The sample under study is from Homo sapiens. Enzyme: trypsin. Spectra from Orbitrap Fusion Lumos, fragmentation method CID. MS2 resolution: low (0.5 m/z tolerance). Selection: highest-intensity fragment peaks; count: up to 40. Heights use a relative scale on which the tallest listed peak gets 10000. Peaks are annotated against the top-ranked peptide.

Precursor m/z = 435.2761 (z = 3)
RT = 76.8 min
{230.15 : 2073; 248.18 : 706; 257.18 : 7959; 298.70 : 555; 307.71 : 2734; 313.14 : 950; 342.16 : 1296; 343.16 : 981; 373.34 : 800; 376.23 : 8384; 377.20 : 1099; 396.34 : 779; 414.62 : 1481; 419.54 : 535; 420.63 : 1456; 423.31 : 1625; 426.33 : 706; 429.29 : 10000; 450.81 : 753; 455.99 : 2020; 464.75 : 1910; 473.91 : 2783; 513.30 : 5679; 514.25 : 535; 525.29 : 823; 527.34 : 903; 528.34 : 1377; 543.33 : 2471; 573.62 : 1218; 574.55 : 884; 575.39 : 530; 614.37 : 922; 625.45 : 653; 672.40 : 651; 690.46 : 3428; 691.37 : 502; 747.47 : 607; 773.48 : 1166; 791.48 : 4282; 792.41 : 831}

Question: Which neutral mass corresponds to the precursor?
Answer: The m/z less the proton mass (1.00728), all multiplied by 3, is 1302.806 Da.

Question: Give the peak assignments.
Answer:
mz,ion
257.18,y(2)(2+)
307.71,y(3)(2+)
376.23,y(1)
377.20,y(1) isotope
396.34,b(5)(2+)
429.29,p-H2O(3+)
464.75,b(6)(2+)
513.30,y(2)
514.25,y(2) isotope
525.29,b(3)-H2O
543.33,b(3)
614.37,y(3)
672.40,b(4)-H2O
690.46,b(4)
691.37,b(4) isotope
773.48,b(5)-H2O
791.48,b(5)
792.41,b(5) isotope

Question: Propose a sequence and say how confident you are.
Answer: [+229.1629]-LLSFTHK[+229.1629]
Confidence: high

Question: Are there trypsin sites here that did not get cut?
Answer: No site was missed.

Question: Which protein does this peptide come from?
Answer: von Willebrand factor A domain-containing protein 8 (VWA8, A3KMH1), residues 635 to 641.

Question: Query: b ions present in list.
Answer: b3, b4, b5 and b6.

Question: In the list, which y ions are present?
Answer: y1, y2 and y3.